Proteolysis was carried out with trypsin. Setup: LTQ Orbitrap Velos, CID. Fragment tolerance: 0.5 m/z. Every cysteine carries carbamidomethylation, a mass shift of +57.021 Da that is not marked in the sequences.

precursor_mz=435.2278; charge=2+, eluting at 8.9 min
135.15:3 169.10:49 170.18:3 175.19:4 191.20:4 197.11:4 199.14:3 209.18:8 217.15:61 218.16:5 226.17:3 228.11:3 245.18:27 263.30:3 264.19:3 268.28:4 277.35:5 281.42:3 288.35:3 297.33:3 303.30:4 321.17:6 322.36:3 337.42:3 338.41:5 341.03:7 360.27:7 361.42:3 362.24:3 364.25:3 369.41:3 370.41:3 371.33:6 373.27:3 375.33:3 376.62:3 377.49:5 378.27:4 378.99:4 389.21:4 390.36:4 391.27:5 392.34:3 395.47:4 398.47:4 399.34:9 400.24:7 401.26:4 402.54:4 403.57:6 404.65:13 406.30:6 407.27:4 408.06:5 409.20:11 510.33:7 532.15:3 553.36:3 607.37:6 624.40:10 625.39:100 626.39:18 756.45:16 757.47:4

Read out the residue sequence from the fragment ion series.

The precursor's neutral mass is 868.441 Da, given m/z 435.2278 and charge 2+.

Stepping through the y ions from the C-terminus, beginning from water plus a proton (19.018):
y 338.41: +319.39 = a gap, perhaps R + Y
y 409.20: +70.79 = A
y 510.33: +101.13 = T
y 625.39: +115.06 = D
y 756.45: +131.06 = M
Mass difference, last y ion to MH+: 113.00 = L/I

b ions: N-terminus first, starting mass one proton (1.007):
b2 245.18: +244.17 = a gap, perhaps D + E, or F + P, or L/I + M, or M(+15.99) + P
b3 360.27: +115.09 = D

Putting the steps together: LMDTA{319.39}. This is not a full sequence. I and L are not distinguished.

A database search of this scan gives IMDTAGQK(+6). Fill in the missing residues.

319.39: GQK(+6), 319.195 by calculation
Calculated mass 868.442 Da; observed 868.441 Da.

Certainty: 99%
Fragment assignments: y1-H2O = 135.15, a2 = 217.15, b2 = 245.18, y2-NH3 = 264.19, y3 = 338.41, b3 = 360.27, y4 = 409.20, y5 = 510.33, y6-H2O = 607.37, y6 = 625.39, y6 M+1 = 626.39, y7 = 756.45, y7 M+1 = 757.47